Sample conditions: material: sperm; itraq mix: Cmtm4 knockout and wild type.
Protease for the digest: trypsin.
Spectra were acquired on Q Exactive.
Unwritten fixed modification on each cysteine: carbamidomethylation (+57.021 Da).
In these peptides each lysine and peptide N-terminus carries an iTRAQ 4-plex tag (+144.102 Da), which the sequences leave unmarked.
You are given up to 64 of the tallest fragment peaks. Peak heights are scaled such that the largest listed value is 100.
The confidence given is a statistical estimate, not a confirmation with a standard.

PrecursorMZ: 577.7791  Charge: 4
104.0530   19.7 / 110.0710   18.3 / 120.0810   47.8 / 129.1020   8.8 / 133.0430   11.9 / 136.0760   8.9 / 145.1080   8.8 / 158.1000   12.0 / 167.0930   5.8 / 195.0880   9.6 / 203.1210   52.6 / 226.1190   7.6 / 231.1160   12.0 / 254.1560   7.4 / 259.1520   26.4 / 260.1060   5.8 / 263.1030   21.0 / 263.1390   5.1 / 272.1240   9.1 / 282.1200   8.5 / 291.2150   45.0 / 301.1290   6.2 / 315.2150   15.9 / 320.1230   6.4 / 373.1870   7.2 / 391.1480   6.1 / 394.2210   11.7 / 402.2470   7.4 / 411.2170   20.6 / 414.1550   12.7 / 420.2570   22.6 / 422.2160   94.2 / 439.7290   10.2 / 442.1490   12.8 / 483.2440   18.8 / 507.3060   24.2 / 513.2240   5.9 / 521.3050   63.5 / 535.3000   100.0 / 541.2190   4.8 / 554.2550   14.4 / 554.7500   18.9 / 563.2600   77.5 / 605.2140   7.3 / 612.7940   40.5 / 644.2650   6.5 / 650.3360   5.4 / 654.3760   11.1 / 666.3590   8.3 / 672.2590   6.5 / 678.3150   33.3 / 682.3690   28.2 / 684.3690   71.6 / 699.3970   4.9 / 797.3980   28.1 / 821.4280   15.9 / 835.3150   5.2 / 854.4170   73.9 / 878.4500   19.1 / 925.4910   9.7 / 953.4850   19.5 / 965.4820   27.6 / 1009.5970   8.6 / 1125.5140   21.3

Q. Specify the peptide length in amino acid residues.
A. Number of residues: 17.

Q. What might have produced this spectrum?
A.
- NYIFDGVMVCSGHYTEK - almost certain

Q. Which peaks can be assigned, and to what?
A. M immonium = 104.05 | H immonium = 110.07 | F immonium = 120.08 | C(cam) immonium = 133.04 | Y immonium = 136.08 | intact tag = 145.11 | int. GH-CO = 167.09 | int. GH = 195.09 | int. VM-CO = 203.12 | int. VM = 231.12 | b1 = 259.15 | int. VC = 260.11 | int. FD = 263.10 | int. DGV = 272.12 | int. SGH = 282.12 | y1 = 291.22 | int. HY = 301.13 | int. FDG = 320.12 | int. MVC = 391.15 | a2 = 394.22 | y2-H2O = 402.25 | y5++ = 411.22 | y2 = 420.26 | b2 = 422.22 | y6++ = 439.73 | int. CSGH = 442.15 | y7++ = 483.24 | a3 = 507.31 | y3 = 521.31 | b3 = 535.30 | y8-H2O++ = 554.26 | y8-NH3++ = 554.75 | y8++ = 563.26 | y9++ = 612.79 | a4 = 654.38 | y4-H2O = 666.36 | y10++ = 678.32 | b4 = 682.37 | y4 = 684.37 | b5 = 797.40 | y5 = 821.43 | b6 = 854.42 | y6 = 878.45 | a7 = 925.49 | b7 = 953.49 | y7 = 965.48 | y8 = 1125.51